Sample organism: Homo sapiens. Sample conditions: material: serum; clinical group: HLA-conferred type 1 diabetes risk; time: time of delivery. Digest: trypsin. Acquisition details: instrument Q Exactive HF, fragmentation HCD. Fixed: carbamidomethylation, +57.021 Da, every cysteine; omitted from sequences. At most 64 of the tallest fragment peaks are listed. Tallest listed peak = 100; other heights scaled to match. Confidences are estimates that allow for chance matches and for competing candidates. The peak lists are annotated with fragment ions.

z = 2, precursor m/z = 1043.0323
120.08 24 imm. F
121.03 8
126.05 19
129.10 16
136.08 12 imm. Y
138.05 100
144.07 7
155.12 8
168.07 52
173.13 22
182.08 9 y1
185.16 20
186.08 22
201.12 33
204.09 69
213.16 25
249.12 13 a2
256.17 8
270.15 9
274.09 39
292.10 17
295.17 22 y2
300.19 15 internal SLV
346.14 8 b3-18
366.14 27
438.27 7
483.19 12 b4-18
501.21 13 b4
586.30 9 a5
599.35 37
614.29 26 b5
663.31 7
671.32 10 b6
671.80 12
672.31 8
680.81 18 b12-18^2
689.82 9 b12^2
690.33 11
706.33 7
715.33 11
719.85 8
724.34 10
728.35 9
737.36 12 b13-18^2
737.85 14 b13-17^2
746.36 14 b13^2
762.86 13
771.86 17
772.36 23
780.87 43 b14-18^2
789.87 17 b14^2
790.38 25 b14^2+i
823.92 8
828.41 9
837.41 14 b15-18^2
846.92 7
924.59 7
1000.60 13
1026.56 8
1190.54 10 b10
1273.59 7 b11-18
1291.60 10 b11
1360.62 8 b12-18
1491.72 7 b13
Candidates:
- EFSHLGKEDFTSLSLVLY (0.99)
Molecular formula: C97H145N21O30 | Theoretical neutral mass: 2084.0466 Da | Explained intensity: 34% | Bonds covered: 10 of 17 | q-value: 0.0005 | Protein: Vitamin D-binding protein (GC, P02774) | Location: 31-48 | Neutral mass: 2084.050 Da | Cleavage: one end was not made by the enzyme